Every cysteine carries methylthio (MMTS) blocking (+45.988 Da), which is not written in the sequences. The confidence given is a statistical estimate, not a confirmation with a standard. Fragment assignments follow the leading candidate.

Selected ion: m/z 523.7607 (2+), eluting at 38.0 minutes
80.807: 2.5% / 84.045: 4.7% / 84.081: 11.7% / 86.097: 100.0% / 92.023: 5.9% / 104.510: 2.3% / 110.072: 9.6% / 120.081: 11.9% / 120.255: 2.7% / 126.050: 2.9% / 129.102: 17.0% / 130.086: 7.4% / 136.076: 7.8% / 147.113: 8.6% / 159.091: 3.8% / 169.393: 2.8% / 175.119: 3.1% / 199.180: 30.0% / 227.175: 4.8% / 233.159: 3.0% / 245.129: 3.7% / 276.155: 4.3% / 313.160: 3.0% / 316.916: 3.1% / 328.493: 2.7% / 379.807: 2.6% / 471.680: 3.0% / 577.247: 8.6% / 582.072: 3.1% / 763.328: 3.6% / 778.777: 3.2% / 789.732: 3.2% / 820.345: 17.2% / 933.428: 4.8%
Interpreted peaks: 147.113 y1 +K, 276.155 y2 +E, 577.247 y5 +GED, 763.328 y6 +W, 820.345 y7 +G, 933.428 y8 +L, 227.175 b2 +IL, 129.102 y1-H2O, 130.086 y1-NH3, 199.180 a2, 84.045 imm E-H2O, 84.081 imm K-NH3, 86.097 imm L/I, 159.091 imm W
Top hit: ILGWGEDEK
ID confidence: 0.99
Molecular formula: C47H71N11O16
Explained intensity: 73%
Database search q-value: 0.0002
Protein: Cathepsin B (LOC103512056, A0A1S4EF85)
Protein positions: 127-135
Taxon: Diaphorina citri
Precursor neutral mass: 1045.507 Da
Residues the ladder does not order: G5-D7

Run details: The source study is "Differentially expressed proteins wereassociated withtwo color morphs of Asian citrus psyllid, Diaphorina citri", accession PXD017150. Biological source: Diaphorina citri. Digestion of the proteins employed trypsin. Instrument used: Q Exactive.